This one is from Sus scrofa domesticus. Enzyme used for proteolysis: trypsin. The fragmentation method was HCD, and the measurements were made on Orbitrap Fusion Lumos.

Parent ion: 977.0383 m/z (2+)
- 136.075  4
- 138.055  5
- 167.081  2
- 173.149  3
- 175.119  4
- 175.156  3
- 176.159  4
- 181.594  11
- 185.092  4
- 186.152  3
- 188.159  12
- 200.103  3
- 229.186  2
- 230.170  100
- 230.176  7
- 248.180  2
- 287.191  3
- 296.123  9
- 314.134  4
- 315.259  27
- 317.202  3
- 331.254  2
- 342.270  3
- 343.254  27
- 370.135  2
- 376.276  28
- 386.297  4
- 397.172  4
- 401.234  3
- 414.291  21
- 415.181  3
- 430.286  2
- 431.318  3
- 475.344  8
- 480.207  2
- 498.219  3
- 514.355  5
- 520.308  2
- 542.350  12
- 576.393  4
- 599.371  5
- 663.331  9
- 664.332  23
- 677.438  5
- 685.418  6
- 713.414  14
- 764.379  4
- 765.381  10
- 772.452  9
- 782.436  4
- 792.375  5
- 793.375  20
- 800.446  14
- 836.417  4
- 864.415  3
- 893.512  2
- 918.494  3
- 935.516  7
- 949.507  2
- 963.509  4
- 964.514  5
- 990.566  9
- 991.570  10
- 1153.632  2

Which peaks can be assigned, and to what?
136.075 = immonium Y, 230.170 = whole tag, 296.123 = internal PSE-H2O, 314.134 = internal PSE, 315.259 = a(1), 343.254 = b(1), 376.276 = y(1), 386.297 = a(2), 414.291 = b(2), 415.181 = internal PSET, 475.344 = y(2), 514.355 = a(3), 542.350 = b(3), 576.393 = y(3), 599.371 = b(4), 677.438 = y(4), 685.418 = a(5), 713.414 = b(5), 772.452 = a(6), 782.436 = b(6)-H2O, 800.446 = b(6), 893.512 = y(6), 935.516 = a(7), 963.509 = b(7), 964.514 = b(7) isotope, 990.566 = y(7), 991.570 = y(7) isotope, 1153.632 = y(8)

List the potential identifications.
[+229.1629]-IAQGNSYPSETTVK[+229.1629]
Confidence: almost certain
Runners-up: none close

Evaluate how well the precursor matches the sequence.
With a calculated m/z of 977.0383, the error comes to 0.0 ppm.

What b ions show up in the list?
b1, b2, b3, b4, b5, b6 and b7.

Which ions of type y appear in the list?
y1, y2, y3, y4, y6, y7 and y8.

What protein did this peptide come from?
Laminin subunit gamma-1 (A0A8D1DTR8), residues 608 to 621 (not unique: other genes encoding it, 3).